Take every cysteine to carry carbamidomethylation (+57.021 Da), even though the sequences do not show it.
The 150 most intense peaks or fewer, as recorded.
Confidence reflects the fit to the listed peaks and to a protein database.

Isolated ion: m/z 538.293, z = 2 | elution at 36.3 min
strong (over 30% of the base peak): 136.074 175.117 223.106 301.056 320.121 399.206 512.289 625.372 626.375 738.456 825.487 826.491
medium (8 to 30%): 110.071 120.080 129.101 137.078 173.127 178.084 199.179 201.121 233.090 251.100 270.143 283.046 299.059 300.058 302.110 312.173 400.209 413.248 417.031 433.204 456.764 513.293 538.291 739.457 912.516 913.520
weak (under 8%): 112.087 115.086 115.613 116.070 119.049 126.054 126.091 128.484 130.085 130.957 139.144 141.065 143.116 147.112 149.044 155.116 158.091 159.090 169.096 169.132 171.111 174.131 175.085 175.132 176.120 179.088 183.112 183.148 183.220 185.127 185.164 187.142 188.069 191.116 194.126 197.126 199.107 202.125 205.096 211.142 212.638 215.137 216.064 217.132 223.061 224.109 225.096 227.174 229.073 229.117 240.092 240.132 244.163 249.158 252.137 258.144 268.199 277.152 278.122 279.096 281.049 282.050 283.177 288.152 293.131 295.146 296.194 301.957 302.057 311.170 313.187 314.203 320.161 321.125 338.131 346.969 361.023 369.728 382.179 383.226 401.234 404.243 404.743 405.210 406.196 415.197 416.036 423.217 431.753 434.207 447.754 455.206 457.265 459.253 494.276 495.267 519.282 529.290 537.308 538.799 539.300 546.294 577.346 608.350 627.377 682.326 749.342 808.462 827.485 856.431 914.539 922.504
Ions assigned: 110.071: imm H, 112.087: imm R-NH3, 136.074: imm Y, 137.078: imm Y isotope, 158.091: y1-NH3, 173.127: SL-CO internal, 174.131: SL-CO internal isotope, 175.117: y1, 176.120: y1 isotope, 183.112: SL-H2O internal, 199.179: LL-CO internal, 201.121: SL internal, 202.125: SL internal isotope, 223.106: a2, 224.109: a2 isotope, 225.096: SH internal, 227.174: LL internal, 233.090: b2-H2O, 251.100: b2, 270.143: SSL-H2O internal, 288.152: SSL internal, 295.146: y2-NH3, 296.194: SLL-H2O internal, 312.173: y2, 313.187: y5++, 314.203: SLL internal, 320.121: b3-H2O, 321.125: b3-H2O isotope, 338.131: b3, 369.728: y6++, 382.179: y3-NH3, 399.206: y3, 400.209: y3 isotope, 401.234: SSLL internal, 404.243: y7-H2O++, 404.743: y7-H2O++ isotope, 413.248: y7++, 433.204: b4-H2O, 434.207: b4-H2O isotope, 447.754: y8-H2O++, 456.764: y8++, 457.265: y8++ isotope, 494.276: y4-H2O, 495.267: y4-NH3, 512.289: y4, 513.293: y4 isotope, 529.290: precursor-H2O++, 538.291: precursor++, 608.350: y5-NH3, 625.372: y5, 626.375: y5 isotope, 627.377: y5 2nd isotope, 738.456: y6, 739.457: y6 isotope, 808.462: y7-NH3, 825.487: y7, 826.491: y7 isotope, 912.516: y8, 913.520: y8 isotope
Ranked matches:
1. YSSLLLSHR [99%]
PTMs: none | Chemical formula: C48H78N14O14 | Monoisotopic mass: 1074.5822 Da | Matched intensity: 74% | Precursor neutral mass: 1074.571 Da | Stretches of unproven order: none

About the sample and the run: The sample material stems from Homo sapiens. Fragmentation method: HCD.